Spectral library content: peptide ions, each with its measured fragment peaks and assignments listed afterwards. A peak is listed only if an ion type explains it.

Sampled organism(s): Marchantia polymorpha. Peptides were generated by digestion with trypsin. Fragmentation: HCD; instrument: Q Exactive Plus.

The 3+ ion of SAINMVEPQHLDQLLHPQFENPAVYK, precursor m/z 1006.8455
pk 101.071 0.06 imm. Q
pk 110.071 0.33 imm. H
pk 120.080 0.16 imm. F
pk 129.102 0.23 y1-H2O+
pk 130.086 0.11 y1-NH3+
pk 136.075 0.26 imm. Y
pk 147.112 0.25 y1+
pk 159.076 0.14 b2+
pk 226.117 0.06 internal PQ
pk 228.133 0.21 internal IN
pk 246.090 0.13 internal NM
pk 272.159 0.18 b3+
pk 292.165 0.06 y2-H2O+
pk 310.175 0.54 y2+
pk 345.158 0.09 internal NMV
pk 359.173 0.06 internal INM
pk 386.202 0.24 b4+
pk 409.242 0.12 y3+
pk 499.231 0.06 b5-H2O+
pk 500.215 0.12 b5-NH3+
pk 517.243 0.31 b5+
pk 577.333 0.20 y5+
pk 591.285 0.08 internal PQHLD
pk 596.802 0.15 y10++
pk 599.285 0.08 b6-NH3+
pk 616.320 0.12 b6+
pk 665.330 0.07 y11++
pk 665.833 0.07 y11++ isotope
pk 691.370 0.08 y6+
pk 745.349 0.11 b7+
pk 899.952 0.07 y15++
pk 913.952 0.09 b16++
pk 1001.168 0.10 precursor-NH3+++
pk 1001.503 0.25 precursor-NH3+++ isotope
pk 1025.034 0.14 y17++
pk 1025.534 0.19 y17++ isotope
pk 1129.059 0.08 y19-NH3++
pk 1137.585 0.62 y19++
pk 1138.084 1.00 y19++ isotope
pk 1192.599 0.65 y10+
pk 1202.097 0.22 y20++
pk 1220.586 0.07 b11+
pk 1221.600 0.26 b21++
pk 1251.659 0.13 y21++
pk 1305.638 0.13 b23++
pk 1317.144 0.07 y22++
pk 1329.662 0.14 y11+
pk 1335.621 0.06 b12+
pk 1355.188 0.11 b24++
pk 1374.165 0.07 y23++
pk 1689.888 0.10 b15+
Reliability: confident, 99%